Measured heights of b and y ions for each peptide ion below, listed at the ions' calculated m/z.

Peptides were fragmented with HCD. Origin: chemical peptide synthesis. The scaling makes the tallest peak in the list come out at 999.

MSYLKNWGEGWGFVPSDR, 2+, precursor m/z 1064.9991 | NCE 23
175.119 300 y_1
382.143 170 b_3
474.231 999 y_4
495.227 180 b_4
573.299 180 y_5
623.322 110 b_5
737.365 140 b_6
777.389 250 y_7
817.889 140 y_14^2
874.431 110 y_15^2
923.444 250 b_7
955.963 60 y_16^2
1020.490 360 y_9
1109.508 200 b_9
1149.532 40 y_10
1206.554 290 y_11
1352.609 60 b_11
1392.633 220 y_12
1506.676 350 y_13
1556.699 60 b_13
1655.767 250 b_14

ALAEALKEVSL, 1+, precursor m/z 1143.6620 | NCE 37
185.128 579 b_2
219.134 80 y_2
256.166 669 b_3
385.208 999 b_4
456.245 849 b_5
569.329 240 b_6
575.340 200 y_5
697.424 40 b_7
826.467 529 b_8
925.535 90 b_9

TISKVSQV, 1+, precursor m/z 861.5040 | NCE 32
215.139 200 b_2
246.145 30 y_2
302.171 150 b_3
333.177 50 y_3
430.266 280 b_4
432.245 20 y_4
529.334 999 b_5
560.340 160 y_5
616.366 270 b_6
647.372 300 y_6
744.425 140 b_7
760.456 20 y_7